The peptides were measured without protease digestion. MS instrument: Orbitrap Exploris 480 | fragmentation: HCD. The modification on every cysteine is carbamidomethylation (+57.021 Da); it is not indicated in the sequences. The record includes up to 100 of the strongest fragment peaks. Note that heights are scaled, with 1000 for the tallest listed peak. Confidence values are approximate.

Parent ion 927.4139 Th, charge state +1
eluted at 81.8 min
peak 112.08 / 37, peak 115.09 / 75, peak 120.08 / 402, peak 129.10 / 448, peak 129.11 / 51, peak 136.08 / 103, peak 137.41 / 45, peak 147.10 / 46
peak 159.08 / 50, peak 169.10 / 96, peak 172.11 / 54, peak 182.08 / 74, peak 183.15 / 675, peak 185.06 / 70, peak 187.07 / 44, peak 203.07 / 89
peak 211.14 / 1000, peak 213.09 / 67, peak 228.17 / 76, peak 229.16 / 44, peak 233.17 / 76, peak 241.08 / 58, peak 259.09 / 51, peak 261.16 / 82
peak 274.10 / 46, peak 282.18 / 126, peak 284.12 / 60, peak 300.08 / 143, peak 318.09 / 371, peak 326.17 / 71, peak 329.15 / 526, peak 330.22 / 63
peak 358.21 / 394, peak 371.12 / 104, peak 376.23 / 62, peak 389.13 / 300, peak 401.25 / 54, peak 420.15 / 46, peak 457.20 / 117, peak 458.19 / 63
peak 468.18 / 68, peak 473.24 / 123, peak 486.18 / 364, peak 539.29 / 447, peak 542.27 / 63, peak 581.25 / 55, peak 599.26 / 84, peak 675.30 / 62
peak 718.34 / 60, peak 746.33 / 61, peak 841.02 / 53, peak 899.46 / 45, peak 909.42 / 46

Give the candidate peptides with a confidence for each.
DSDAPLFY (confident, 99%)

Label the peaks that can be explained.
imm F at 120.08, imm Y at 136.08, y1 at 182.08, b2 at 203.07, internal-SDA at 274.10, internal-APL at 282.18, internal-DAP at 284.12, b3 at 318.09, y2 at 329.15, internal-PLF at 358.21, b4-H2O at 371.12, b4 at 389.13, a5 at 458.19, b5-H2O at 468.18, b5 at 486.18, y4 at 539.29, b6-H2O at 581.25, b6 at 599.26, a7 at 718.34, b7 at 746.33

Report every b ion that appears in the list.
b2, b3, b4, b5, b6 and b7.

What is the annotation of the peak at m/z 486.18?
That's b5 at m/z 486.18, in other words the first 5 residues (DSDAP), charge 1+.